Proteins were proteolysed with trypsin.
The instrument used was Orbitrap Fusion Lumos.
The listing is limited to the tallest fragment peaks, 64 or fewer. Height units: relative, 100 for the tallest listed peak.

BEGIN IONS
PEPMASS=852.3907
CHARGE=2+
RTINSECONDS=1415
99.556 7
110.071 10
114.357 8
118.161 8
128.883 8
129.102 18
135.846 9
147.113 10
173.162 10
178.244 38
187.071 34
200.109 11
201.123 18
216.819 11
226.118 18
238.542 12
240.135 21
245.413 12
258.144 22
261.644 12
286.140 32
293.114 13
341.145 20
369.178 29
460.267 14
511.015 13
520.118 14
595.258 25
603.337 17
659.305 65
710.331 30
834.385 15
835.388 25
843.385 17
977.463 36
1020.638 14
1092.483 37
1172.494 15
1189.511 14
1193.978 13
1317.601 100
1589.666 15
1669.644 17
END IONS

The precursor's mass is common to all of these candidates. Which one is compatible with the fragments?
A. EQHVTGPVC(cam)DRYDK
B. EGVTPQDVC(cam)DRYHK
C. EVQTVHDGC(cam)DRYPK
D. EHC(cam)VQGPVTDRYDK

EGVTPQDVC(cam)DRYHK, listed as B.

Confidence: secure, 99%
Fragment assignments: Imm-H = 110.071, y1-H2O = 129.102, y1 = 147.113, b2 = 187.071, int(VT) = 201.123, int(PQ) = 226.118, a3 = 258.144, b3 = 286.140, int(PQD) = 341.145, b4-H2O = 369.178, y4 = 603.337, y10(2+) = 659.305, p-H2O(2+) = 843.385, y7 = 977.463, y8 = 1092.483, y10 = 1317.601